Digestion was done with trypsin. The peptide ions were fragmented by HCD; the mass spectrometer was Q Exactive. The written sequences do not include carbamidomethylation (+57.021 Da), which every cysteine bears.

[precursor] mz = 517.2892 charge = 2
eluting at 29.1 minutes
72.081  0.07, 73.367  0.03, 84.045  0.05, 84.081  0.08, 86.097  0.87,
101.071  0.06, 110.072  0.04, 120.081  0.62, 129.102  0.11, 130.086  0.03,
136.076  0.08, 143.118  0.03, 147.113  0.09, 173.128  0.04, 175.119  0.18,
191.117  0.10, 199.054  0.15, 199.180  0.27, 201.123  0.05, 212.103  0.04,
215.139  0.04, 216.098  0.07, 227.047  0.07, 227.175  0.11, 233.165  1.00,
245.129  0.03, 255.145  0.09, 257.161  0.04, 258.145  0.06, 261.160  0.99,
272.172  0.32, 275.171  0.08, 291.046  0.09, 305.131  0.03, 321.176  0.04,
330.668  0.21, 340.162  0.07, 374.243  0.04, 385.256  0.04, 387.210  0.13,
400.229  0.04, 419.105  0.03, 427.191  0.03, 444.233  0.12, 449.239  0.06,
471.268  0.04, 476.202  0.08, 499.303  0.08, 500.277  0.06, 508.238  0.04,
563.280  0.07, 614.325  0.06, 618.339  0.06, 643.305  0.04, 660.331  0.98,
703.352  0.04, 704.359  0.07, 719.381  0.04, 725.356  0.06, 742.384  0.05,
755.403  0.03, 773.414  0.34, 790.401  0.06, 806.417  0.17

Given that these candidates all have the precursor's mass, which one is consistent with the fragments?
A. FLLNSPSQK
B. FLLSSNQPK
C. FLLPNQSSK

FLLPNQSSK, choice C.

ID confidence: 99%
What each peak is: 147.113: y1, 321.176: y3, 449.239: y4, 563.280: y5, 660.331: y6, 330.668: y6++, 773.414: y7, 387.210: y7++, 261.160: b2, 374.243: b3, 129.102: y1-H2O, 130.086: y1-NH3, 643.305: y6-NH3, 755.403: y7-H2O, 233.165: a2, 199.180: internal LL-CO, 212.103: internal PN, 216.098: internal QS, 227.175: internal LL, 340.162: internal PNQ, 427.191: internal PNQS, 84.045: Imm-Q-NH3, 84.081: Imm-K-NH3, 86.097: Imm-L/I, 101.071: Imm-Q, 120.081: Imm-F